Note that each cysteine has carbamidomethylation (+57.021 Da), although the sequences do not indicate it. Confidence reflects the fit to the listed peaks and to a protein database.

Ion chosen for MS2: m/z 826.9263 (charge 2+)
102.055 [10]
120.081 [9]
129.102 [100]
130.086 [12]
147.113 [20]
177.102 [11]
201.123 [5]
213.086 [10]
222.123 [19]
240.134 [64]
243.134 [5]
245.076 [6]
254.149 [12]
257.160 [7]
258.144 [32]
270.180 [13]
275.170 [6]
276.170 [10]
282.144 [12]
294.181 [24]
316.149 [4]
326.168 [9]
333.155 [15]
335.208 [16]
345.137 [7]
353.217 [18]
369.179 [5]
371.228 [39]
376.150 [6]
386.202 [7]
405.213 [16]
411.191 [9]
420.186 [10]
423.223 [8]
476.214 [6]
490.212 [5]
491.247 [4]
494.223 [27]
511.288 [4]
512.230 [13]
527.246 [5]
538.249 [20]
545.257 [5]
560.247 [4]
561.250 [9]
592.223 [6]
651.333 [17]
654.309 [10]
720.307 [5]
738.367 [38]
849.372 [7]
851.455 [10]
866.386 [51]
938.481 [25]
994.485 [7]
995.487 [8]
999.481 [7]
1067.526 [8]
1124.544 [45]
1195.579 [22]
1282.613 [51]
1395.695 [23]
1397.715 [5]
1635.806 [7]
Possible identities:
* EKLSAGESISLDEFK, confident
Modifications: none | Molecular formula: C72H117N17O27 | Theoretical neutral mass: 1651.8305 Da | Share of listed intensity explained: 64% | Backbone bonds with an ion: 13 of 14 | Observed mass: 1651.838 Da | Residues the ladder does not order: E1-K2
Marked peaks: a1 (102.055) | immonium F (120.081) | y1-H2O (129.102) | y1-NH3 (130.086) | y1 (147.113) | internal LS (201.123) | b2-H2O (240.134) | internal DE (245.076) | b2 (258.144) | y2-H2O (276.170) | y2 (294.181) | internal SLD (316.149) | internal SAGE (345.137) | b3-H2O (353.217) | b3 (371.228) | y3-H2O (405.213) | y3 (423.223) | b5-H2O (511.288) | y4 (538.249) | y5 (651.333) | y6 (738.367) | y7 (851.455) | y8 (938.481) | y9 (1067.526) | y10 (1124.544) | y11 (1195.579) | y12 (1282.613) | y13 (1395.695)

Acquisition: Cell lysates digested, peptides fractionated into many fractions (possibly stable isotope labelled), analysed by LC-MS/MS on an Orbitrap Fusion Lumos; reanalysed with MaxQuant. Experimental condition: material: cells. Digestion: trypsin. Acquired on Orbitrap Fusion Lumos.